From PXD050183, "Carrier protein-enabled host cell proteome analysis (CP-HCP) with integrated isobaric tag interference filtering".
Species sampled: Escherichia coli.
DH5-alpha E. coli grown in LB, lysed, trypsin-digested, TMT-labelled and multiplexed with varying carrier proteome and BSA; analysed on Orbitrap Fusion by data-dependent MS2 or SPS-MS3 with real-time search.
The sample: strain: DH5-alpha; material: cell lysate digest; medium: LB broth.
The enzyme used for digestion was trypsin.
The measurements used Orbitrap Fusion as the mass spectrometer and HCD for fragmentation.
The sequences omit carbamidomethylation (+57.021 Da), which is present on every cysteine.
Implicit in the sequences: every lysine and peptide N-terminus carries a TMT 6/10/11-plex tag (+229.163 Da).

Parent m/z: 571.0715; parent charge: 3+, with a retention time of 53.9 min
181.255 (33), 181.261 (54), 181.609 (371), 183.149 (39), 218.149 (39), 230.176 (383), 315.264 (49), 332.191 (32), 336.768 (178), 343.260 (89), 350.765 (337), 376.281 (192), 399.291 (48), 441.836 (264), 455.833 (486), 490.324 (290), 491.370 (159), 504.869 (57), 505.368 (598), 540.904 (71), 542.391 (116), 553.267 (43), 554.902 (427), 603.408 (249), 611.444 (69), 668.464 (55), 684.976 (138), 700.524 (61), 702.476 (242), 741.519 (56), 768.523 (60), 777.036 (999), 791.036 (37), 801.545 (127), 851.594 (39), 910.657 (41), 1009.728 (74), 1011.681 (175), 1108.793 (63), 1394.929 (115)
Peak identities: {"y1": 376.281, "y2": 490.324, "y3": 603.408, "y4": 702.476, "y5": 801.545, "y7": 1011.681, "y8++": 684.976, "b1": 343.260, "b2": 700.524, "b2++": 350.765, "b3++": 399.291, "b4": 910.657, "b4++": 455.833, "b5": 1009.728, "b5++": 505.368, "b6": 1108.793, "b6++": 554.902, "b7++": 611.444, "b8++": 668.464, "a1": 315.264}
Rank 1: LKPIVVINK - almost certain
Mods: only the fixed ones
Molecular formula: C73[13C]12H150N15[15N]3O17
Calculated mass: 1710.1740 Da
Backbone bonds with an ion: 8 of 8
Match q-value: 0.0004
Source protein: Large ribosomal subunit assembly factor BipA (bipA, P0A3B3)
Measured neutral mass: 1710.193 Da
Order not fixed by the main ion series: none